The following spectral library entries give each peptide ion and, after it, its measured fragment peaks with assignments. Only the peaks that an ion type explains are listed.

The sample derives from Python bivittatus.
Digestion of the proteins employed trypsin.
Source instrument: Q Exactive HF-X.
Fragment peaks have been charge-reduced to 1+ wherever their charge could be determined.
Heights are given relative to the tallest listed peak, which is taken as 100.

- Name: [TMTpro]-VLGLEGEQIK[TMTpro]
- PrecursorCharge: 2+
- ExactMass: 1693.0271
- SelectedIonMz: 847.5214
Mass I annotation
1694.037 100 p
1290.756 15 y9
1243.725 8 b9
1177.678 15 y8
1130.640 14 b8
1007.573 9 y6
1002.580 12 b7
878.527 15 y5
816.518 16 b5
692.463 9 y3
687.474 9 b4
574.389 13 b3
564.404 9 y2
517.367 17 b2
451.320 53 y1
404.283 42 b1
376.288 18 a1
305.215 29 cleaved tag
P(correct): 99%

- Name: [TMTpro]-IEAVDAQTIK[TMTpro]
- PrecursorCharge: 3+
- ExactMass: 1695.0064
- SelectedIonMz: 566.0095
Mass I annotation
903.512 7 b6
832.474 54 b5
776.486 4 y4-17
775.500 4 y4-18
717.447 30 b4
689.452 3 a4
665.452 25 y3
618.378 83 b3
600.369 3 b3-18
590.384 5 a3
564.404 34 y2
547.341 41 b2
451.320 100 y1
418.299 18 b1
390.304 4 a1
305.214 13 cleaved tag
286.140 6 internal AVD
215.103 9 internal VD
200.103 5 internal AQ
187.071 8 internal DA
159.076 7 internal DA-28
P(correct): 99%

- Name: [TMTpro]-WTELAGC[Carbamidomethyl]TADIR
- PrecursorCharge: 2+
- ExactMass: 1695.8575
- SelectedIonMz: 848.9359
Mass I annotation
1696.864 61 p
1409.670 11 b10
1206.579 12 y11
976.489 8 y9
905.506 7 b5
863.405 6 y8
834.469 9 b4
792.368 5 y7
721.385 12 b3
592.344 4 b2
491.295 11 b1
463.299 8 a1
305.215 18 cleaved tag
288.203 100 y2
271.176 5 y2-17
175.119 21 y1
P(correct): 99%

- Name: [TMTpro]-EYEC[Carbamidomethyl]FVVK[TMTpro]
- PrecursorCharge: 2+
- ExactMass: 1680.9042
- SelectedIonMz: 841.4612
Mass I annotation
1681.908 100 p
1248.662 9 y7
1231.597 25 b7
1132.531 46 b6
1104.533 6 a6
1085.596 6 y6
1033.462 35 b5
1005.466 11 a5
956.555 11 y5
886.394 20 b4
858.399 6 a4
796.525 9 y4
726.363 19 b3
649.457 14 y3
597.320 12 b2
550.389 33 y2
451.320 69 y1
434.257 32 b1
406.262 6 a1
305.214 27 cleaved tag
136.076 7 imm(Y)
120.081 8 imm(F)
P(correct): 99%

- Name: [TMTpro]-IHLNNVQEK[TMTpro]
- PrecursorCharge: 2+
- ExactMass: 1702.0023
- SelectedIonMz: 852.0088
Mass I annotation
1268.697 8 y8-17
1035.575 49 y6
995.597 12 b6
922.536 11 y5 M+1
921.533 10 y5
896.528 16 b5
808.493 9 y4 M+1
807.490 9 y4
782.485 11 b4
708.421 39 y3
668.442 33 b3
640.447 11 a3
580.363 26 y2
555.358 66 b2
527.363 16 a2
451.320 46 y1
418.299 100 b1
390.304 41 a1
305.215 41 cleaved tag
110.072 11 imm(H)
P(correct): 99%